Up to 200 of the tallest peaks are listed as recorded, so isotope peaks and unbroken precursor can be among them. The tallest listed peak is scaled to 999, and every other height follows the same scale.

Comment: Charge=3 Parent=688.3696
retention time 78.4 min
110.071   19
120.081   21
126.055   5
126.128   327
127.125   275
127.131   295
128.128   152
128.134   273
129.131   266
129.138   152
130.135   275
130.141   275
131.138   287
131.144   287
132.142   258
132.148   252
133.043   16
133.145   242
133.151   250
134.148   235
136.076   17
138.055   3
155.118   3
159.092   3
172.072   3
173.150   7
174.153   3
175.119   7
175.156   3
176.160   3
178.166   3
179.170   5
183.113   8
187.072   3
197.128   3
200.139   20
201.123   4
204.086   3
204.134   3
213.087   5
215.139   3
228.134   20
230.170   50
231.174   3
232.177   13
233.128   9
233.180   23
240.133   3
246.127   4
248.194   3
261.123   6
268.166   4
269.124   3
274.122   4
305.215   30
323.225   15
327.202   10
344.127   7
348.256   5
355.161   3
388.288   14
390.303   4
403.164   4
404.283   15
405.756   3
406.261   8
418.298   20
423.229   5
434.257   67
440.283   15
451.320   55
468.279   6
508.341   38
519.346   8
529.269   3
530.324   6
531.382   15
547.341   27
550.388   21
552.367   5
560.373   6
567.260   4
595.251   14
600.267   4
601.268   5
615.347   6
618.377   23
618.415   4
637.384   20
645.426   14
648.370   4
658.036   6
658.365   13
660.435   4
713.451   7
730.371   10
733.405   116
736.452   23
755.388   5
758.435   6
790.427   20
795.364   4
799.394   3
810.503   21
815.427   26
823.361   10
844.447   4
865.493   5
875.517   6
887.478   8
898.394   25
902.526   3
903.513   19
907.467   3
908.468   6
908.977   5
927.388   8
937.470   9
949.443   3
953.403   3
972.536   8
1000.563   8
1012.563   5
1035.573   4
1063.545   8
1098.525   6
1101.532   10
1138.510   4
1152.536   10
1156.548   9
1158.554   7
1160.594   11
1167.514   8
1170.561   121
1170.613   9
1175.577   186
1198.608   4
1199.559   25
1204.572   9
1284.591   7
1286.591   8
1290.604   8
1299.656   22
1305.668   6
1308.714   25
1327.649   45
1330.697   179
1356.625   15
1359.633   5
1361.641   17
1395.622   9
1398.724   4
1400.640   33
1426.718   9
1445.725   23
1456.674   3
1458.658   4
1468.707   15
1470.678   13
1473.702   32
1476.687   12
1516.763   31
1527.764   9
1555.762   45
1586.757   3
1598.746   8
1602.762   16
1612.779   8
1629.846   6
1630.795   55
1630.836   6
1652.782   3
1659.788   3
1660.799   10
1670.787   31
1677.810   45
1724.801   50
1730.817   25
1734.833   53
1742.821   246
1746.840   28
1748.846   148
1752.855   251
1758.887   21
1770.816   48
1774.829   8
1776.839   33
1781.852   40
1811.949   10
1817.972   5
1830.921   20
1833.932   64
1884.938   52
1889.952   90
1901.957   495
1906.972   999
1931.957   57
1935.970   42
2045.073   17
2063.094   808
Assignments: 2063.09 parent, 126.13 reporter ion, 127.13 reporter ion, 131.14 reporter ion, 131.14 reporter ion, 127.13 reporter ion, 130.14 reporter ion, 130.14 reporter ion, 128.13 reporter ion, 129.13 reporter ion, 132.14 reporter ion, 132.15 reporter ion, 133.15 reporter ion, 133.15 reporter ion, 134.15 reporter ion, 1330.70 y9, 128.13 reporter ion, 129.14 reporter ion, 733.41 b4, 434.26 b1, 451.32 y1, 1555.76 b11, 1327.65 b9, 508.34 y2, 1516.76 y11, 305.22 tag ion, 547.34 b2, 815.43 y12++, 736.45 y4, 618.38 b3, 1445.73 y10, 1299.66 a9, 637.38 y3, 790.43 b5, 903.51 b6, 133.04 Imm-C(cam), 1160.59 y7, 1426.72 b10, 1527.76 a11, 519.35 a2, 1063.55 b7, 887.48 y5, 406.26 a1, 1612.78 b12, 1000.56 y6, 1629.85 y12, 875.52 a6, 1630.84 y12 M+1, 1398.72 a10
Peptide matches:
- (+304.21)-EIADGLC(+57.02)LEVEGK(+304.21) with a sodium ion in place of a proton (+21.982 Da) (unlocalised): tentative, 40%
Observed mass: 2062.087 Da

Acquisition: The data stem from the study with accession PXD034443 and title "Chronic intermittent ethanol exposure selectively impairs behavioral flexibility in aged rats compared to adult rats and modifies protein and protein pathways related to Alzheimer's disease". The biological material was derived from Rattus norvegicus. The sample: material: hippocampus; time: young adult (8 weeks old at start); tmt mix: ethanol gavage and water gavage rats; fraction: 19. Peptides were produced with trypsin as the protease. Instrument: Q Exactive HF.